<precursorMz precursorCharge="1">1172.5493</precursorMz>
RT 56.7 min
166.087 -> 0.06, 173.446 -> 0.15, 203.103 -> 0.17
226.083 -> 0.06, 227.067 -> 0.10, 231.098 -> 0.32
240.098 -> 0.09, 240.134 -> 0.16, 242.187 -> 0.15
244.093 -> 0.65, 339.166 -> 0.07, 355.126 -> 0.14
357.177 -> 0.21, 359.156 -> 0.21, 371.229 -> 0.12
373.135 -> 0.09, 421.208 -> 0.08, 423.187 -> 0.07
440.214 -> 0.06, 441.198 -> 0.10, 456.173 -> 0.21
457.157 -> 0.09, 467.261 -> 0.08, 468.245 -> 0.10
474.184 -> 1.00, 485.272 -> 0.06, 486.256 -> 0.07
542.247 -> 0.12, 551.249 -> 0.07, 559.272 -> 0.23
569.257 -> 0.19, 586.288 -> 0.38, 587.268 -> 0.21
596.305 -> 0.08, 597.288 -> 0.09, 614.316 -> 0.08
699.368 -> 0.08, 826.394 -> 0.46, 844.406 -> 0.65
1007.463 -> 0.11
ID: TEQDLKEYF (prob. 0.99)
Formula: C53H77N11O19; Monoisotopic mass: 1171.5397 Da; Mass error: +2.0 ppm; Matched intensity: 80%; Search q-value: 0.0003; Protein match: TAR DNA-binding protein 43 (TARDBP, Q13148); Species: Homo sapiens; Residues the ladder does not order: T1-E2, K6-E7
Peak identities:
474.184 → b4+
244.093 → int(QD)
844.406 → b7+
826.394 → b7-H2O+
586.288 → y4+
231.098 → b2+
559.272 → a5+
357.177 → int(QDL)
456.173 → b4-H2O+
359.156 → b3+
587.268 → b5+
569.257 → b5-H2O+
203.103 → a2+
242.187 → int(LK)
355.126 → int(EQD-H2O)
371.229 → int(LKE)
1007.463 → b8+
457.157 → b4-NH3+
373.135 → int(EQD)
421.208 → int(KEY)
699.368 → y5+
486.256 → int(DLKE)
166.087 → y1+
485.272 → int(QDLK)

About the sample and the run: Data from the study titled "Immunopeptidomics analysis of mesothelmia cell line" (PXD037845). Source organism: Homo sapiens. The peptides were not produced by a protease digestion step. What were the spectra measured on? Orbitrap Fusion.